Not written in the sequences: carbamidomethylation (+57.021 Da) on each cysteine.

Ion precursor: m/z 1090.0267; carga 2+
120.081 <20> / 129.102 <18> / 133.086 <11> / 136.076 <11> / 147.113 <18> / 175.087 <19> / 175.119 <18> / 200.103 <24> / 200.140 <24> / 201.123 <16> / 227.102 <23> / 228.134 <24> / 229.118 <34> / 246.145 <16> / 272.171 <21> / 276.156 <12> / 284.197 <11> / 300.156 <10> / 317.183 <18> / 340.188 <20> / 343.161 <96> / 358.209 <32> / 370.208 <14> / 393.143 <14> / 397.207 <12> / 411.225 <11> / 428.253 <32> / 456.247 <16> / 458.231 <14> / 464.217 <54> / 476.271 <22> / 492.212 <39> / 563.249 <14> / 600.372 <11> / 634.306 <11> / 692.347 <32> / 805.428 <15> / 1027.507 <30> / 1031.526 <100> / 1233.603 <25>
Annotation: imm F 120.081; y1-H2O 129.102; y1 147.113; internal NI-CO 200.140; a2 201.123; internal PE 227.102; internal NI 228.134; b2 229.118; y2 276.156; internal PEI 340.188; b3 343.161; a4 428.253; b4 456.247; y4 476.271; y6 692.347; y7 805.428; y9 1031.526; y10 1233.603
Top hit: LDNIVDEFW[Oxidation]PEISESIEK (0.90)
Modifications: oxidation on W9
Formula: C98H147N21O35
Precursor mass error: +0.9 ppm
Matched intensity: 57%
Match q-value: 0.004
Protein: 26S proteasome non-ATPase regulatory subunit 1 (LOC118267453, A0A2H1W0Q6)
Location: 28-45
Organism: Spodoptera frugiperda
Residues whose order the peaks leave open: L1-D2, V5-F8, P10-E11, S13-E14, S15-I16

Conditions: Species in the dataset: Spodoptera frugiperda and Trichoplusia ni. Digestion of the proteins employed trypsin. Fragments with a clear isotope pattern were recalculated as singly charged ions.